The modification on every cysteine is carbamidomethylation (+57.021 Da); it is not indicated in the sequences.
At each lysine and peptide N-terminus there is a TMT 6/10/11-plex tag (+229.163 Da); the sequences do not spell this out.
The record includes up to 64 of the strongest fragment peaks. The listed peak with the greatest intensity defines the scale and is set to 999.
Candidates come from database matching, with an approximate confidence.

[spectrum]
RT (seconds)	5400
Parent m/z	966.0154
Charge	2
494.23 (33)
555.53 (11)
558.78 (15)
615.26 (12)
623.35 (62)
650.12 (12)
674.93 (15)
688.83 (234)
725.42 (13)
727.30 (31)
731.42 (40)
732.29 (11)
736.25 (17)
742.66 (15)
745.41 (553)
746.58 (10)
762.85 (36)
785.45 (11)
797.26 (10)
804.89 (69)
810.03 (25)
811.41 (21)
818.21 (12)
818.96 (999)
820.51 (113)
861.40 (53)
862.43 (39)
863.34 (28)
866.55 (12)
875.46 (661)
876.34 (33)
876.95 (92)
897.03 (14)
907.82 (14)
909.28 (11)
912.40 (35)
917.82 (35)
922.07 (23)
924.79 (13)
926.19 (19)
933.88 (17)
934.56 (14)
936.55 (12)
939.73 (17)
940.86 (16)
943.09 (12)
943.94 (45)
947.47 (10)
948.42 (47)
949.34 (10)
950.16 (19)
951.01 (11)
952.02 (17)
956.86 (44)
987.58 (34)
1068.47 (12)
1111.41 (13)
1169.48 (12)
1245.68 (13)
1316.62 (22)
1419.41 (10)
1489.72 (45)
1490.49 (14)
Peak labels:
* 987.58 = b5
* 623.35 = b7 2+
* 688.83 = b8 2+
* 1489.72 = b9
* 745.41 = b9 2+
* 818.96 = b10 2+
* 875.46 = b11 2+
Peptide candidates:
#1 TKPSDEEMLFIY: 99%
Mods: only the fixed ones
Formula: C83[13C]8H141N15[15N]2O26S
Calculated monoisotopic mass: 1930.0163 Da
Error: -0.1 ppm
Intensity explained: 66%
Backbone bonds with an ion: 6 of 11
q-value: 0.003
Species: Homo sapiens
Peptide ends: one end was not made by the enzyme

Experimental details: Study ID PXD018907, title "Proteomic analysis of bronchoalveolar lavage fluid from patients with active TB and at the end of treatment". Origin (species): Homo sapiens. BALF supernatant filtered, concentrated, albumin/IgG depleted, acetone precipitated, FASP trypsin digestion, TMT 10-plex labelling, pooled, C18 StageTip high-pH fractionation (10 fractions); nanoLC C18, Orbitrap Fusion Lumos, positive DDA SPS-MS3. Conditions of this sample: material: bronchoalveolar lavage fluid supernatant; mixed groups: active TB pretreatment and end of treatment in one TMT set; extract: albumin and IgG depleted, C18 StageTip fractionated peptides; fraction: fraction 4. Protein cleavage by trypsin. MS/MS on Orbitrap Fusion Lumos, fragmentation by CID. Low-resolution MS/MS; allow 0.5 m/z on fragment masses.